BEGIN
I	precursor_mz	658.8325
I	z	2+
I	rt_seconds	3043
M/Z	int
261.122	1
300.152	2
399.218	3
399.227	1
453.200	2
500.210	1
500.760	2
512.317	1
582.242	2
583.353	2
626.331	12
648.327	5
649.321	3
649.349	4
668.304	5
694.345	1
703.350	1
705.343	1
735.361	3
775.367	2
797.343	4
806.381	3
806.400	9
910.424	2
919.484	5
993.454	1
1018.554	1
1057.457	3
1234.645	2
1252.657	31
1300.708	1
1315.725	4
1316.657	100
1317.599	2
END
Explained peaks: y5 = 649.349 | b6 = 668.304 | b7 = 797.343 | b8 = 910.424 | b9 = 1057.457 | b9-CH4SO = 993.454
Proposed sequence: (pyro)-QVGREDELM(ox)IK - fairly confident, 90%
PTMs: cyclisation to pyroglutamate on the N-terminus and oxidation on M9; Chemical formula: C55H93N15O20S; Monoisotopic mass: 1315.6442 Da; Backbone bonds with an ion: 4 of 10; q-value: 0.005; Protein: Phage protein (A0A6M4B7D8); Precursor neutral mass: 1315.650 Da; Residues the ladder does not order: Q1-D6, I10-K11
Likely also present: VAEVIASGDLTSR/2 at m/z 659.36, with b3 = 300.152 | y6 = 648.327 | y7 = 735.361 | y8 = 806.400 | y9 = 919.484 | y10 = 1018.554

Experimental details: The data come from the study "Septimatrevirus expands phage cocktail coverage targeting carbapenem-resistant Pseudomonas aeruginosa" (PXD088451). Proteins were subjected to digestion with trypsin. Instrument | timsTOF HT.